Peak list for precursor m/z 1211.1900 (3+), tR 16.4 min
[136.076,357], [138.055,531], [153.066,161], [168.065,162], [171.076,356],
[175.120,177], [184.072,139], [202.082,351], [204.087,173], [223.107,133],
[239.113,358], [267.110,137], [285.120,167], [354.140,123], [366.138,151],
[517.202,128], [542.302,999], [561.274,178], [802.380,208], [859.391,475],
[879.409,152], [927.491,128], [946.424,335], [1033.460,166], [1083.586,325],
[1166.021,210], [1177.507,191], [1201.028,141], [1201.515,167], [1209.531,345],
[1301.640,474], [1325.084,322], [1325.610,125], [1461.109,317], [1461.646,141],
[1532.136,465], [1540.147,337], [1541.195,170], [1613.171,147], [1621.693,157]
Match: GGSTSYGTGSETESPRNPSSAGSWNSGSSGPGSTGNRN
ID confidence: probable
Mods: none
Molecular formula: C143H219N49O63
Bond coverage: 12 of 37
Protein match: Fibrinogen alpha chain (FGA, P02671)
Neutral mass: 3630.548 Da
Order not fixed by the main ion series: G1-S3, T4-Y6, G7-T8, G9-E13, P15-A21, G22-N25, S26-G27, P31-S33, T34-N38
Fragment annotation:
561.274: y5
802.380: y8
859.391: y9
946.424: y10
1033.460: y11
1177.507: y13
1621.693: y17
1166.021: y24^2
1209.531: y25^2
1461.109: y30^2
1540.147: y32^2
202.082: b3
1201.028: y25-NH3^2
1613.171: y33-NH3^2
184.072: b3-H2O
285.120: b4-H2O
136.076: Imm-Y

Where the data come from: Sampled organism(s): Homo sapiens. Recorded for this sample: material: PBMC supernatant (secretome). Fragmented using HCD.